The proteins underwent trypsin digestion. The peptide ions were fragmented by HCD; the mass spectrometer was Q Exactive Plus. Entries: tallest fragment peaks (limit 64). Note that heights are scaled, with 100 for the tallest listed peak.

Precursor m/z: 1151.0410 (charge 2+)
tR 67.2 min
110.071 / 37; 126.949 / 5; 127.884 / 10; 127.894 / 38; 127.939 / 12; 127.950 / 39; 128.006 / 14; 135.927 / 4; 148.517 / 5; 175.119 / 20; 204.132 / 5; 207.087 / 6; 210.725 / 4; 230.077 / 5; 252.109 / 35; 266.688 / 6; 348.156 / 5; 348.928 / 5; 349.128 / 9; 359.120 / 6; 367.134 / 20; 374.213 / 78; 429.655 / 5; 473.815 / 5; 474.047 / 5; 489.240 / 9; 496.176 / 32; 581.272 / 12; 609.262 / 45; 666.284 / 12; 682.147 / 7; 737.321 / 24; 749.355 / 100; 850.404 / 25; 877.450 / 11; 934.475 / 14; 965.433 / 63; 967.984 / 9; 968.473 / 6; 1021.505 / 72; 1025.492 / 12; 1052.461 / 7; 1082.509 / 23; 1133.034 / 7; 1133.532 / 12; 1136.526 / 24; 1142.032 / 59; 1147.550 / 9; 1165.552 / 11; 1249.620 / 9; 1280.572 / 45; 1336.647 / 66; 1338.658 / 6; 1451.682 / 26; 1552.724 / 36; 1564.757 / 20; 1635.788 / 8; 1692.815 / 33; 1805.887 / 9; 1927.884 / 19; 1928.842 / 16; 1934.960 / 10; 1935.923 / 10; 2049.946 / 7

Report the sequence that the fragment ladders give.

The neutral mass calculated from the precursor m/z 1151.0410 and charge 2+ is 2300.067 Da.

We read the y series from the C-terminus, starting from water plus a proton (19.018):
y1 175.119: +156.101 = R
y3 374.213: +199.094 = a gap that fits A + Q (order open)
y4 489.240: +115.027 = D
y6 749.355: +260.115 = a gap that fits L/I + M(+15.99), or P + Y (order open)
y7 877.450: +128.095 = K
y8 934.475: +57.025 = G
y9 1021.505: +87.030 = S
y10 1136.526: +115.021 = D
y11 1249.620: +113.094 = L/I
y12 1336.647: +87.027 = S
y13 1451.682: +115.035 = D
y14 1564.757: +113.075 = L/I
y15 1635.788: +71.031 = A
y16 1692.815: +57.027 = G
y17 1805.887: +113.072 = L/I
y19 2049.946: +244.059 = a gap that fits D + E (order open)
Last y -> MH+ (whole peptide): 251.13 = a gap that this step does not resolve

b-ion ladder, read starting at the N-terminus, from a single proton (1.007):
b2 252.109: +251.102 = a gap that fits H + N (order open)
b3 367.134: +115.025 = D
b4 496.176: +129.042 = E
b5 609.262: +113.086 = L/I
b6 666.284: +57.022 = G
b7 737.321: +71.037 = A
b8 850.404: +113.083 = L/I
b9 965.433: +115.029 = D
b10 1052.461: +87.028 = S
b11 1165.552: +113.091 = L/I
b12 1280.572: +115.020 = D
b 1552.724: +272.152 = a gap that this step does not resolve
b 1927.884: +375.160 = a gap that this step does not resolve
From the last b ion up to MH+ less water: 355.18 = a gap that this step does not resolve

Putting the steps together: [251.102]DELGALDSLDSGK[260.115]D[199.094]R. This is not a full sequence. L stands for leucine or isoleucine, which have the same mass.

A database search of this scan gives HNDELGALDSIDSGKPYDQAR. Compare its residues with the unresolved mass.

Gap 251.102 -> HN (251.102)
Gap 260.115 -> PY (260.116)
Gap 199.094 -> QA (199.096)
Whole peptide: calculated 2300.067 Da, measured 2300.067.

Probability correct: 99%
Fragment ions:
175.119 → y1
374.213 → y3
489.240 → y4
749.355 → y6
877.450 → y7
934.475 → y8
1021.505 → y9
1136.526 → y10
1249.620 → y11
1336.647 → y12
1451.682 → y13
1564.757 → y14
1635.788 → y15
1692.815 → y16
1805.887 → y17
1934.960 → y18
967.984 → y18(2+)
2049.946 → y19
1025.492 → y19(2+)
1082.509 → y20(2+)
252.109 → b2
367.134 → b3
496.176 → b4
609.262 → b5
666.284 → b6
737.321 → b7
850.404 → b8
965.433 → b9
1052.461 → b10
1165.552 → b11
1280.572 → b12
1552.724 → b15
1927.884 → b18
349.128 → b3-18
1147.550 → b11-18
1142.032 → prec-18(2+)
230.077 → internal ND
359.120 → internal NDE
110.071 → immonium H